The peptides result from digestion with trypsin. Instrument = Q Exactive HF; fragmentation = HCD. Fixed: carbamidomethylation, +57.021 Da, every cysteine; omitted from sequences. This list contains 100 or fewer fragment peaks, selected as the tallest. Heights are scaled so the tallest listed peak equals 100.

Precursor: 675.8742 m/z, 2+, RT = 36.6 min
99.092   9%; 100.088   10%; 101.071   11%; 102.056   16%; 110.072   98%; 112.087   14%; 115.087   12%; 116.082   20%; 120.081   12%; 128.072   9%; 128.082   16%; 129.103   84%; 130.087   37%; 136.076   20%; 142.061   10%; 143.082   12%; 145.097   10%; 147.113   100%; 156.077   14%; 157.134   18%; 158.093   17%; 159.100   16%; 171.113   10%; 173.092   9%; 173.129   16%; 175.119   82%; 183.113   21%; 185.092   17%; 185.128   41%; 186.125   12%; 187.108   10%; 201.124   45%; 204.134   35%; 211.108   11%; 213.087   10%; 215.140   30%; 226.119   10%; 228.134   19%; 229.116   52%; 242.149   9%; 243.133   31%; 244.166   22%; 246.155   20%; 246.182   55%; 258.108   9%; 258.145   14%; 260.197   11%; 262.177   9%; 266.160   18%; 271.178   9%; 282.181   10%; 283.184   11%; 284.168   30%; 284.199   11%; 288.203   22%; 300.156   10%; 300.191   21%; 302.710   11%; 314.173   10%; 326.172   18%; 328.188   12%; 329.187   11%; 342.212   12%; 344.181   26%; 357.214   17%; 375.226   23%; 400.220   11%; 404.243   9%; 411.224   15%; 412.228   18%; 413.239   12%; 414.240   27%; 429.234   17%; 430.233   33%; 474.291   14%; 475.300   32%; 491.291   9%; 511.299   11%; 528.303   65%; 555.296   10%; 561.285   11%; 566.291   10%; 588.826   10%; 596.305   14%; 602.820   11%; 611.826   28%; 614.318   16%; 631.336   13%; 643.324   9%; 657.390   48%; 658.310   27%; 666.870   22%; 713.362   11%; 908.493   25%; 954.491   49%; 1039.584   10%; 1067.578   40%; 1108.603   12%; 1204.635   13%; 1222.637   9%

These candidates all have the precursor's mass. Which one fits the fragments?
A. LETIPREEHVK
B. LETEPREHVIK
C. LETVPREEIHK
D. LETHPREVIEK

Chosen: C (LETVPREEIHK). Ion types: b and y; matched: 7 for A, 7 for B, 10 for C and 6 for D.

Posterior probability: 0.98
Fragment annotation:
m/z 147.113: y1
m/z 110.072: imm(H)
m/z 129.103: y1-H2O
m/z 954.491: b8
m/z 1067.578: b9
m/z 130.087: y1-NH3
m/z 243.133: b2
m/z 284.168: y2
m/z 215.140: a2
m/z 344.181: b3
m/z 908.493: y7
m/z 666.870: p-H2O++
m/z 326.172: b3-H2O
m/z 266.160: y2-H2O
m/z 102.056: imm(E)
m/z 112.087: imm(R-NH3)
m/z 1204.635: b10
m/z 1108.603: y9
m/z 602.820: b10++
m/z 1039.584: a9